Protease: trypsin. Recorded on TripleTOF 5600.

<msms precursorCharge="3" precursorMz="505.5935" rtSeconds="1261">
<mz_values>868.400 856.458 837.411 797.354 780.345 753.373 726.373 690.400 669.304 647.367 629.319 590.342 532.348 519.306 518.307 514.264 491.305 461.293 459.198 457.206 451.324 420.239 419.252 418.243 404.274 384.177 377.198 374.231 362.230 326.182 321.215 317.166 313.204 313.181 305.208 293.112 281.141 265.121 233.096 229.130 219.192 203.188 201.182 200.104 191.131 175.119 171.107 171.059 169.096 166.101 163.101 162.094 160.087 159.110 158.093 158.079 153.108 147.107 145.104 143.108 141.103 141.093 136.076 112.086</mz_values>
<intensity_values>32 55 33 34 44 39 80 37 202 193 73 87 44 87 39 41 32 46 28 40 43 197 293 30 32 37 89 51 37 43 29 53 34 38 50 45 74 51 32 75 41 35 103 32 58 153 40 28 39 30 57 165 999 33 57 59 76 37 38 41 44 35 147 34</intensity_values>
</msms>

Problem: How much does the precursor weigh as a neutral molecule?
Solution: 1513.759 Da, calculated as (m/z − 1.00728) × 3.

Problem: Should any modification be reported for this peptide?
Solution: Yes. On the peptide: an iTRAQ 8-plex tag on the N-terminus.

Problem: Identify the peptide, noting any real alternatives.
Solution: [iTRAQ8plex]-NLDAQYEMAR (highly likely, 90%)

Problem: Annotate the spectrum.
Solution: 419.25 = b(1), 669.30 = y(5), 647.37 = b(3), 175.12 = y(1), 136.08 = Imm-Y, 377.20 = y(3), 229.13 = y(2)-NH3, 158.09 = y(1)-NH3, 112.09 = Imm-R-NH3, 868.40 = y(7)

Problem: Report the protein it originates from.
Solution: Arginine/serine-rich coiled-coil protein 2 (Rsrc2, A2RTL5), residues 344 to 353.

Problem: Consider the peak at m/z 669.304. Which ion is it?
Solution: The ion observed at m/z 669.304 is y(5). It represents the last 5 residues (YEMAR), charge 1+.